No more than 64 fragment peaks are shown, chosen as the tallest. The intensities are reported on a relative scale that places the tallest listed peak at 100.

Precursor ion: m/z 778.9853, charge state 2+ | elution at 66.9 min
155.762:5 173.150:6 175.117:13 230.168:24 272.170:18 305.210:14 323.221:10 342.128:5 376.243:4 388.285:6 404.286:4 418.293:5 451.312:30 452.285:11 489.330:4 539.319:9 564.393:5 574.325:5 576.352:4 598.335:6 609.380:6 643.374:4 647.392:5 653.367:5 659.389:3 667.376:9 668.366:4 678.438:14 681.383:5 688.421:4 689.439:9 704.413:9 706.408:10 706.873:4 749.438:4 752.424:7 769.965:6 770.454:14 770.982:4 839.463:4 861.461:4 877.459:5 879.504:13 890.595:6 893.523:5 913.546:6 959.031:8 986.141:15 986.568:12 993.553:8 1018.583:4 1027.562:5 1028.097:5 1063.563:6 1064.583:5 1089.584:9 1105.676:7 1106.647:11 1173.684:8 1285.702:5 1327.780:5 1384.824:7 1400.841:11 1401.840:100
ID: [+304.2071]-FSQIVNLK[+304.2071]
Confidence: 90%
Modifications: a TMTpro tag on the N-terminus and a TMTpro tag on K8
Formula: C60[13C]14H123N13[15N]4O18
Intensity explained: 24%
Bond coverage: 6 of 7
Measured neutral mass: 1555.956 Da
Peak identities: 451.312: y1+, 452.285: b1+, 539.319: b2+, 564.393: y2+, 667.376: b3+, 678.438: y3+, 769.965: precursor-H2O++, 770.454: precursor-NH3++, 879.504: b5+, 890.595: y5+, 993.553: b6+, 1105.676: y7+, 1106.647: b7+

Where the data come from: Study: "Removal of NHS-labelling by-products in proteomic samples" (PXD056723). The study covers Homo sapiens and Bos taurus. Recorded for this sample: strain: Expi293; material: cell line tryptic peptides; treatment: Tris quench. Enzyme used for proteolysis: trypsin. Instrument and fragmentation method: Orbitrap Ascend, HCD.